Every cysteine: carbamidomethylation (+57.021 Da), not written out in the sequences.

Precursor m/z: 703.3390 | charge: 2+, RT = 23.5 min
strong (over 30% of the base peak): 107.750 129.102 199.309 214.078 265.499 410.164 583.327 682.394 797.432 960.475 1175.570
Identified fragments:
583.327	y5
682.394	y6
960.475	y8
1175.570	y11
Leading candidate: ETGGTYDVAHSIR, probability 0.90
Elemental formula: C59H92N18O22
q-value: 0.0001
Neutral mass: 1404.663 Da
Order not fixed by the main ion series: E1-T2, G3-T5, Y6-D7, A9-R13

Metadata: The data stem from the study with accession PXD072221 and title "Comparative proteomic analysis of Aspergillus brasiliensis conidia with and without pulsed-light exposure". Organism of origin: Aspergillus brasiliensis CBS 101740. Sample conditions: strain: CBS 101740; material: conidia; treatment: untreated control; dose: 0 J/cm2. Digestion was done with trypsin. The mass spectrometer was Q Exactive HF.